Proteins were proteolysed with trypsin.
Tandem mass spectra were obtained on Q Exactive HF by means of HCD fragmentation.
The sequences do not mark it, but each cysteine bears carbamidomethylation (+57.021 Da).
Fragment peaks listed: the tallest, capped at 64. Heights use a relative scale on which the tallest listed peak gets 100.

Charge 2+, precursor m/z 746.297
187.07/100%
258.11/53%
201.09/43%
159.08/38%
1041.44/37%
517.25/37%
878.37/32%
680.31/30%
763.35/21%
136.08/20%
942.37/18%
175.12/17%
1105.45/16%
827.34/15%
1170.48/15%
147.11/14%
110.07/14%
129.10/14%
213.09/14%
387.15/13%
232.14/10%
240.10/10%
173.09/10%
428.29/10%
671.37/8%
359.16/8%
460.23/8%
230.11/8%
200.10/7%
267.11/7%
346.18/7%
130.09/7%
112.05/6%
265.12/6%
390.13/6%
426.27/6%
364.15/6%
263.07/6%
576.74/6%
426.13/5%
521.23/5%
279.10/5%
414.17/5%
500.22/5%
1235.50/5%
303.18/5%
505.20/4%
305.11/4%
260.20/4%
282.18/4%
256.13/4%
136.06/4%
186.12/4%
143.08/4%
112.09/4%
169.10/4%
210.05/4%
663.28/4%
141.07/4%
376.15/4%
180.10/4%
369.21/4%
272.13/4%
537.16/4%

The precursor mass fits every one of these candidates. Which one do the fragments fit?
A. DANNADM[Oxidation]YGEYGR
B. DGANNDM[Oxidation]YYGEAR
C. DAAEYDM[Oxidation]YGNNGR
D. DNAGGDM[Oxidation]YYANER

Which one? C, DAAEYDM[Oxidation]YGNNGR.

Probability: 99%
Peak assignments: y1 = 175.12 | y2 = 232.14 | y3 = 346.18 | y4 = 460.23 | y5 = 517.25 | y6 = 680.31 | y7 = 827.34 | y7^2 = 414.17 | y8 = 942.37 | y9 = 1105.45 | b2 = 187.07 | b3 = 258.11 | b4 = 387.15 | y5-NH3 = 500.22 | y6-NH3 = 663.28 | y7-CH4SO = 763.35 | y8-CH4SO = 878.37 | y9-CH4SO = 1041.44 | y10-CH4SO = 1170.48 | b3-H2O = 240.10 | a2 = 159.08 | a3 = 230.11 | a4 = 359.16 | int(AA) = 143.08 | int(AE-CO) = 173.09 | int(AE) = 201.09 | int(DM[Oxidation]) = 263.07 | int(AAE) = 272.13 | int(YD) = 279.10 | int(AEY) = 364.15 | int(YDM[Oxidation]) = 426.13 | imm R-NH3 = 112.09 | imm Y = 136.08